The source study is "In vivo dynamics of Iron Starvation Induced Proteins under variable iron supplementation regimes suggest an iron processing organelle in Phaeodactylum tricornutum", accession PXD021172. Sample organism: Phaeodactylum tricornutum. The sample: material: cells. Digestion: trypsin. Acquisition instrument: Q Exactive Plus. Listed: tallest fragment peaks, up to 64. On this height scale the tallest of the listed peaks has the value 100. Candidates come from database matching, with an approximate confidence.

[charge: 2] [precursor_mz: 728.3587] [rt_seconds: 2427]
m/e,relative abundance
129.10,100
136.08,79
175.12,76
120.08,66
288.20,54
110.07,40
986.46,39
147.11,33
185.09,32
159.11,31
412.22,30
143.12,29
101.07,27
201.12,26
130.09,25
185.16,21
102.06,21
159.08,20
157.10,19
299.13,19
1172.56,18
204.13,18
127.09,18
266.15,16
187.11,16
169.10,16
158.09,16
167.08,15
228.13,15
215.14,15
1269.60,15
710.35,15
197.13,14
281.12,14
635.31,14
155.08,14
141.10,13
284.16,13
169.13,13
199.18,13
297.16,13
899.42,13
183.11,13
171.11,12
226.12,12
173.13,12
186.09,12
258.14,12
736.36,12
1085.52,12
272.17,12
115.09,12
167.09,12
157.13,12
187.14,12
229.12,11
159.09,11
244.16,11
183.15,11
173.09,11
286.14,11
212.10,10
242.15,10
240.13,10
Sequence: SVPSVSYETYAPR, probability 99%
Formula: C65H98N16O22; Intensity explained: 31%; Bonds covered: 8 of 12; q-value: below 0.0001; Taxon: Phaeodactylum tricornutum; Order not shown by the fragments: S1-V2, E8-A11
Labelled peaks: y1 = 175.12; y2 = 272.17; y6 = 736.36; y7 = 899.42; y8 = 986.46; y9 = 1085.52; y10 = 1172.56; y11 = 1269.60; y11^2+ = 635.31; b2 = 187.11; b3 = 284.16; y1-17 = 158.09; b2-18 = 169.10; b3-18 = 266.15; a2 = 159.11; immonium E = 102.06; immonium Y = 136.08